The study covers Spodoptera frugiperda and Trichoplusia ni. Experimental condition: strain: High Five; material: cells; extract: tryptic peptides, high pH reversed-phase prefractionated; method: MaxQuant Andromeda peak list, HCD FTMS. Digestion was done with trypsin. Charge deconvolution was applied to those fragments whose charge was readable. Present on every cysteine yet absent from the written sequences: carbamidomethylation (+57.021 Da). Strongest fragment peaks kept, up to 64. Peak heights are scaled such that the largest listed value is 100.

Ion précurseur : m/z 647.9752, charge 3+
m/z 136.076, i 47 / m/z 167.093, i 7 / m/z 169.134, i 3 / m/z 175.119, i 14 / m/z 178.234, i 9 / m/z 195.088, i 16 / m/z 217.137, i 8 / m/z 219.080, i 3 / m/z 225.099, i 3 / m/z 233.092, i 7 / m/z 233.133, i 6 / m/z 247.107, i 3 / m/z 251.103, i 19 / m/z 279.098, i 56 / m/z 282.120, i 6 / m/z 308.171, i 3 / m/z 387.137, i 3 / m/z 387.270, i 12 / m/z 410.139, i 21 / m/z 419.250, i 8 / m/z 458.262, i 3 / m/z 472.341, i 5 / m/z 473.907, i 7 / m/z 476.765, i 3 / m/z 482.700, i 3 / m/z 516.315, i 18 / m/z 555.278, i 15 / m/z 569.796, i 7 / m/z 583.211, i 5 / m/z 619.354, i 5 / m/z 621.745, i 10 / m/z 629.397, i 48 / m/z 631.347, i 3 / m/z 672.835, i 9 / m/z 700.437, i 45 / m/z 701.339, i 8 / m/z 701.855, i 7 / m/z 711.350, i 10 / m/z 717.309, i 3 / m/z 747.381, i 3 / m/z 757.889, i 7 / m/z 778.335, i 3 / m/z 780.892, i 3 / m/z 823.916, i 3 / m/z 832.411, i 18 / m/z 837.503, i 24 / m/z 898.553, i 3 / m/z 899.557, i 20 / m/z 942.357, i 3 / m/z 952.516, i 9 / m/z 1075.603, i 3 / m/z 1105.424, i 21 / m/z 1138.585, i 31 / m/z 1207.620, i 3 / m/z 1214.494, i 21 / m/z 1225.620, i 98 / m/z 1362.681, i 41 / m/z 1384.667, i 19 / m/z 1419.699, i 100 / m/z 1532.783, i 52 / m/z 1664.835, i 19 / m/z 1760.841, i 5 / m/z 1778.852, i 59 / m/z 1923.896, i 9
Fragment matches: 175.12 -> y_1 +R; 387.27 -> y_3 +LV; 516.32 -> y_4 +E; 629.40 -> y_5 +L; 700.44 -> y_6 +A; 837.50 -> y_7 +H; 419.25 -> y_7(2+); 952.52 -> y_8 +D; 476.77 -> y_8(2+); 1138.59 -> y_10 +GE; 569.80 -> y_10(2+); 1225.62 -> y_11 +S; 1362.68 -> y_12 +H; 1419.70 -> y_13 +G; 1532.78 -> y_14 +L; 832.41 -> y_15(2+) +M; 555.28 -> y_15(3+); 1778.85 -> y_16 +D; 279.10 -> b_2 +YD; 410.14 -> b_3 +M; 717.31 -> b_6 +LGH; 1105.42 -> b_10; 621.75 -> b_11(2+) +H; 778.34 -> b_14(2+) +ALE; 672.84 -> y_12-H2O(2+); 757.89 -> y_14-H2O(2+); 1760.84 -> y_16-H2O; 251.10 -> a_2; 167.09 -> GH-CO internal; 195.09 -> GH internal; 225.10 -> HS internal; 282.12 -> GHS internal; 308.17 -> LGH internal; 136.08 -> immonium Y
ID: YDMLGHSGEDHALELVR
Est. probability: 0.99
PTMs: none
Monoisotopic mass: 1940.9051 Da
Intensity explained: 80%
Cleavages seen: 14 of 16
From protein: von Willebrand factor A domain-containing protein 8 (LOC113501696, A0A7E5WDE9)
Measured neutral mass: 1940.904 Da